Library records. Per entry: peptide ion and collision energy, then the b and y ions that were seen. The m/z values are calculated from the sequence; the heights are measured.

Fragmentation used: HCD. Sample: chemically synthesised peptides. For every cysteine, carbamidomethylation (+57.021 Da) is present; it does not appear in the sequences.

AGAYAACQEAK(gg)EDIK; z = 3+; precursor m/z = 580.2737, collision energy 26
129.066 = 21 "b2", 147.113 = 12 "y1", 200.103 = 26 "b3", 260.197 = 26 "y2"
363.166 = 16 "b4", 375.224 = 7 "y3", 409.224 = 4 "y6(2+)", 434.203 = 10 "b5"
504.266 = 15 "y4", 505.241 = 4 "b6", 617.790 = 24 "y9(2+)", 653.309 = 58 "y10(2+)"
688.827 = 100 "y11(2+)", 746.404 = 22 "y5", 770.359 = 86 "y12(2+)", 805.878 = 25 "y13(2+)"
817.441 = 29 "y6", 834.388 = 45 "y14(2+)", 922.372 = 4 "b9", 946.484 = 21 "y7"
1074.543 = 13 "y8", 1234.573 = 9 "y9", 1235.547 = 3 "b11", 1305.610 = 6 "y10"

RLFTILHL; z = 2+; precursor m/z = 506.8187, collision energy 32
132.102 = 2 "y1", 269.161 = 54 "y2", 382.245 = 5 "y3", 441.271 = 17 "b7(2+)"
518.309 = 10 "b4", 631.393 = 38 "b5", 744.477 = 100 "b6", 881.536 = 2 "b7"

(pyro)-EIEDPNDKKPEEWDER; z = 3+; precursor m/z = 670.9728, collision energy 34
175.119 = 19 "y1", 225.123 = 24 "b2", 303.138 = 1 "y4(2+)", 304.162 = 100 "y2"
354.166 = 12 "b3", 419.188 = 8 "y3", 469.193 = 4 "b4", 480.707 = 21 "y7(2+)"
544.754 = 8 "y8(2+)", 605.268 = 15 "y4", 608.801 = 12 "y9(2+)", 666.315 = 7 "y10(2+)"
723.336 = 13 "y11(2+)", 734.310 = 18 "y5", 771.863 = 42 "y12(2+)", 829.376 = 5 "y13(2+)"
854.378 = 4 "b14(2+)", 863.353 = 11 "y6", 893.898 = 3 "y14(2+)", 960.406 = 80 "y7"
1051.505 = 3 "b9", 1088.501 = 13 "y8", 1216.596 = 3 "y9", 1331.623 = 2 "y10"

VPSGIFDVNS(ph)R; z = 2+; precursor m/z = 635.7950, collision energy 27
175.119 = 12 "y1", 197.128 = 22 "b2", 284.160 = 6 "b3", 341.182 = 9 "b4"
454.266 = 19 "b5", 555.229 = 11 "y4", 586.261 = 100 "y10(2+)", 601.334 = 7 "b6"
670.256 = 14 "y5", 716.361 = 9 "b7", 817.324 = 42 "y6", 987.430 = 18 "y8"
1074.462 = 39 "y9", 1171.514 = 9 "y10"

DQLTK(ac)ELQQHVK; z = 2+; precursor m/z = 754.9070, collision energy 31
147.113 = 11 "y1", 244.093 = 100 "b2", 246.181 = 11 "y2", 357.177 = 21 "b3"
383.240 = 17 "y3", 458.225 = 10 "b4", 511.299 = 13 "y4", 526.298 = 9 "y8(2+)"
576.822 = 19 "y9(2+)", 628.330 = 3 "b5", 633.364 = 19 "y10(2+)", 639.357 = 15 "y5"
752.441 = 32 "y6", 757.373 = 7 "b6", 870.457 = 4 "b7", 881.484 = 44 "y7"
998.515 = 1 "b8", 1051.589 = 41 "y8", 1152.637 = 55 "y9", 1263.633 = 1 "b10"
1265.721 = 26 "y10", 1362.701 = 2 "b11"

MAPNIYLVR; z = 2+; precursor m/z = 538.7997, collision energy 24
175.119 = 2 "y1", 203.085 = 8 "b2", 387.271 = 2 "y3", 437.761 = 100 "y7(2+)"
473.279 = 5 "y8(2+)", 550.335 = 9 "y4", 663.419 = 5 "y5", 777.462 = 5 "y6"
874.515 = 21 "y7", 945.552 = 2 "y8"

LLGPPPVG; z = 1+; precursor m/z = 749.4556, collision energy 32
227.175 = 2 "b2", 272.160 = 12 "y3", 284.197 = 5 "b3", 369.213 = 100 "y4"
381.250 = 4 "b4", 466.266 = 64 "y5", 478.302 = 6 "b5", 523.287 = 25 "y6"
575.355 = 1 "b6", 636.372 = 2 "y7", 674.424 = 5 "b7"

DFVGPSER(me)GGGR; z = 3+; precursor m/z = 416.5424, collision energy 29
175.119 = 1 "y1", 258.654 = 3 "y5(2+)", 263.103 = 17 "b2", 346.183 = 2 "y4"
362.171 = 1 "b3", 366.691 = 2 "y7(2+)", 415.217 = 17 "y8(2+)", 443.728 = 100 "y9(2+)"
493.262 = 91 "y10(2+)"

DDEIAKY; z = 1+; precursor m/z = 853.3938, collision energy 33
231.061 = 31 "b2", 310.176 = 30 "y2", 360.104 = 100 "b3", 381.213 = 17 "y3"
473.188 = 22 "b4", 494.297 = 3 "y4", 544.225 = 6 "b5", 623.340 = 3 "y5"

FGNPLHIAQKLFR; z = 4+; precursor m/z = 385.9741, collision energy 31
175.119 = 30 "y1", 205.097 = 23 "b2", 218.139 = 3 "y3(2+)", 282.187 = 2 "y4(2+)"
322.187 = 100 "y2", 338.207 = 2 "y8(3+)", 381.735 = 3 "y6(2+)", 408.252 = 14 "y10(3+)"
435.271 = 88 "y3", 438.277 = 5 "y7(2+)", 446.266 = 18 "y11(3+)", 506.806 = 22 "y8(2+)"
563.348 = 18 "y9(2+)", 611.875 = 8 "y10(2+)", 668.896 = 5 "y11(2+)", 691.425 = 4 "y5"
762.462 = 14 "y6", 875.546 = 9 "y7"

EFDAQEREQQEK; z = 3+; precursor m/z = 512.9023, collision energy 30
147.113 = 13 "y1", 276.155 = 6 "y2", 409.212 = 7 "y6(2+)", 473.733 = 24 "y7(2+)"
532.273 = 1 "y4", 537.762 = 37 "y8(2+)", 573.281 = 57 "y9(2+)", 630.794 = 100 "y10(2+)"
661.315 = 2 "y5", 704.329 = 8 "y11(2+)", 946.459 = 1 "y7"